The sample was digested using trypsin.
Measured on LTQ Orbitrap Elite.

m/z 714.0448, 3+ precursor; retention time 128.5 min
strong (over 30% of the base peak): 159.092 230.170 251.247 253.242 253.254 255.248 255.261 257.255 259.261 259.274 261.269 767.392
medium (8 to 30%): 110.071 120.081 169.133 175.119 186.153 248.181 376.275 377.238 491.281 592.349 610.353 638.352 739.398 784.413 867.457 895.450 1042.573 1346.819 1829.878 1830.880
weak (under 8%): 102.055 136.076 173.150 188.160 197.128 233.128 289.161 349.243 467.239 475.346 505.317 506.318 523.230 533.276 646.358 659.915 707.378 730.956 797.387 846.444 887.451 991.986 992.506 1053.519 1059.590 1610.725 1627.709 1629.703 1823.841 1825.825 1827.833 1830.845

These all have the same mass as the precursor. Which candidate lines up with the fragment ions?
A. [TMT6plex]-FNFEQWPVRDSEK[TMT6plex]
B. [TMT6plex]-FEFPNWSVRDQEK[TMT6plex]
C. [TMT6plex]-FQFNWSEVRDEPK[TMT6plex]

Answer: A
b and y ions that find a matching peak: 10 for A, 3 for B and 2 for C.

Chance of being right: 99%
Assigned peaks:
* 102.055 = imm(E)
* 120.081 = imm(F)
* 159.092 = imm(W)
* 230.170 = tag ion
* 349.243 = a1
* 376.275 = y1
* 377.238 = b1
* 491.281 = b2
* 505.317 = y2
* 592.349 = y3
* 610.353 = a3
* 638.352 = b3
* 707.378 = y4
* 739.398 = a4
* 767.392 = b4
* 846.444 = y5-NH3
* 867.457 = a5
* 895.450 = b5
* 1042.573 = y7-NH3
* 1059.590 = y7